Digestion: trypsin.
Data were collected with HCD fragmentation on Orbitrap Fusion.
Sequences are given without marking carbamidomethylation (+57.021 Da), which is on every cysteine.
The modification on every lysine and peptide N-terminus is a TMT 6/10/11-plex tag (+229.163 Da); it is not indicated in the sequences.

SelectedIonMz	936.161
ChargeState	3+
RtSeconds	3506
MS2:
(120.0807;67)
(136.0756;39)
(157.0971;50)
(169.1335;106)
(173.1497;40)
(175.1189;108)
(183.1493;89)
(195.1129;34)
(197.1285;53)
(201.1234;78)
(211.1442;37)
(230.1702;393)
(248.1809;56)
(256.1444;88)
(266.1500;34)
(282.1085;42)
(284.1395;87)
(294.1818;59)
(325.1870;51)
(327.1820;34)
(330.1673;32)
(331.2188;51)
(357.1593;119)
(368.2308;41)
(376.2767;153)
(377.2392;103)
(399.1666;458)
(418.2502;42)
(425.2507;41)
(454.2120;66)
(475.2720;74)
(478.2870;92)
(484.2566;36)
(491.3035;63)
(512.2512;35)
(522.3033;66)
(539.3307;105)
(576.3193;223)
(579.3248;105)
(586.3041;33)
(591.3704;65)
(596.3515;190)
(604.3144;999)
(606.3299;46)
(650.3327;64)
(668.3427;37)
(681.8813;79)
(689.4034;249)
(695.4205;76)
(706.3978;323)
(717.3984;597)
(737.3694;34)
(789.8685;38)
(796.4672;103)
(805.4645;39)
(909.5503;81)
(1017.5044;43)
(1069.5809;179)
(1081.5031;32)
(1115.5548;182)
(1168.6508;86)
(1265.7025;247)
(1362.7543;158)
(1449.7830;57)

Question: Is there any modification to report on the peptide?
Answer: Negative.

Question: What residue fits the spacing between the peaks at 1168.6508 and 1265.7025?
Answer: Gap 97.0517: proline (P), residue mass 97.0528.

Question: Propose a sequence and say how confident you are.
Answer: TSGEIPWDLESPPVCLTVGPGPIR (confident, 99%)

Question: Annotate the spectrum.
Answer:
604.3144  b4
717.3984  b5
399.1666  internal PWD
230.1702  tag ion
689.4034  a5
1265.7025  y12
576.3193  y11-NH3^2
596.3515  y6
1115.5548  b8
1069.5809  y10
1362.7543  y13
357.1593  internal PVC
175.1189  y1
169.1335  internal PV-CO
539.3307  y5
579.3248  y6-NH3
796.4672  y8
183.1493  internal IP-CO
256.1444  internal PW-CO
284.1395  internal PW
1168.6508  y11
909.5503  y9
681.8813  y13^2
201.1234  internal TV
695.4205  y7
475.2720  b3
454.2120  internal PPVC
522.3033  y5-NH3
294.1818  internal PPV
1449.7830  y14
197.1285  internal PV
331.2188  b1
157.0971  internal VG
418.2502  b2
368.2308  y3-NH3
425.2507  y4-NH3
668.3427  internal PPVCLT
211.1442  internal IP
512.2512  internal IPWD
195.1129  internal PP
586.3041  b4-H2O
330.1673  internal LES

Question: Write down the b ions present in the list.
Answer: b1, b2, b3, b4, b5 and b8.

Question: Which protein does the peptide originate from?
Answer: Rho guanine nucleotide exchange factor 10-like protein (Arhgef10l, M0RBM9), residues 950 to 973.

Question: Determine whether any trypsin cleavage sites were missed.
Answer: There are none.